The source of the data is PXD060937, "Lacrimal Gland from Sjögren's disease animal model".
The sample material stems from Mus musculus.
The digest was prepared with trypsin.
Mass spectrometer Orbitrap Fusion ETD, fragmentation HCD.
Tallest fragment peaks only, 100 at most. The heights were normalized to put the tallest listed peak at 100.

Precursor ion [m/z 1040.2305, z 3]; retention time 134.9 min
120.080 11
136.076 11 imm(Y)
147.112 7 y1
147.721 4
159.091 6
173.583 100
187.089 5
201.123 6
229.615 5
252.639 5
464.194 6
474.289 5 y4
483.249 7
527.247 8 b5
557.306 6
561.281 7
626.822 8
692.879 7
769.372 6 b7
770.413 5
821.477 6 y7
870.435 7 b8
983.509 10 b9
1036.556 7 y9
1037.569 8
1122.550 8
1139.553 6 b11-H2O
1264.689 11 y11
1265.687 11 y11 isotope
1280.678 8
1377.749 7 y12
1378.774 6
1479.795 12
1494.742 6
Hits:
- SPENVIETISSLLASVTLDLSQYALDIVK, probability 90%
Modified residues: none
Monoisotopic mass: 3117.6697 Da
Bond coverage: 10 of 28
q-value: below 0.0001
From protein: Stalled ribosome sensor GCN1 (Gcn1, E9PVA8)
Species: Mus musculus
Order taken from the database: S1-V5, I6-E7, S10-T17, D19-L20, S21-Q22, Y23-L25, D26-V28